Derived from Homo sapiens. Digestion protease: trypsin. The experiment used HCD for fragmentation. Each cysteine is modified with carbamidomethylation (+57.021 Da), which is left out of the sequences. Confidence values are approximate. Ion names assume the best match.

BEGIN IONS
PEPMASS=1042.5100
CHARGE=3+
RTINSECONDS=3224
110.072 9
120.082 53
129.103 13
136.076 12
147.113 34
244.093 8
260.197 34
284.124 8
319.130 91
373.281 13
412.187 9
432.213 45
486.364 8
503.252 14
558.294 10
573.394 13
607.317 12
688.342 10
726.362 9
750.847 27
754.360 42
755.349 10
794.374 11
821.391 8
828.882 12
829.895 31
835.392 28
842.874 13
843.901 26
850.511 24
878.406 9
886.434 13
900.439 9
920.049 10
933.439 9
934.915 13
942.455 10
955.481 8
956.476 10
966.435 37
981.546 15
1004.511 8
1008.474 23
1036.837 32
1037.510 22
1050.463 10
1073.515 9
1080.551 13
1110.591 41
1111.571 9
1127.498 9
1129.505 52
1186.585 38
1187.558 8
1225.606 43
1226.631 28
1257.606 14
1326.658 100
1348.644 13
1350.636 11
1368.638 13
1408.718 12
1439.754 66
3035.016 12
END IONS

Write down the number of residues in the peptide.
It contains 26 residues.

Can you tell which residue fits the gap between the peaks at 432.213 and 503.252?
For a gap of 71.039, the match is alanine (A), with residue mass 71.037.

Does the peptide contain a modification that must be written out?
Yes, the peptide is modified: acetylation on the N-terminus.

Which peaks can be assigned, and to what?
mz,ion
147.113,y1
260.197,y2
373.281,y3
486.364,y4
573.394,y5
850.511,y7
981.546,y8
1110.591,y9
1225.606,y10
1326.658,y11
1439.754,y12
1080.551,y18++
1186.585,y20++
319.130,b2
432.213,b3
503.252,b4
754.360,b6
966.435,b8
1129.505,b9
1257.606,b10
750.847,b12++
843.901,b14++
900.439,b15++
1008.474,b17++
129.103,y1-H2O
1368.638,b11-NH3
835.392,b14-NH3++
942.455,b16-NH3++
726.362,a6
1036.837,p-NH3+++
244.093,QD internal
110.072,imm(H)
120.082,imm(F)
136.076,imm(Y)

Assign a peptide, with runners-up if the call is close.
1) [+42.0106]-EFIANHPDYKQDSVITDEMNYSLILK, probability 99%

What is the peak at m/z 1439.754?
Peak m/z 1439.754 -> y12: the last 12 residues (ITDEMNYSLILK), charge 1+.

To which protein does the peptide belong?
Glutamate--cysteine ligase catalytic subunit (GCLC, P48506), residues 579 to 604.

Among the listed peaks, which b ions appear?
b2, b3, b4, b6, b8, b9, b10, b12, b14, b15 and b17.

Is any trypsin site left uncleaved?
1 found, after K10.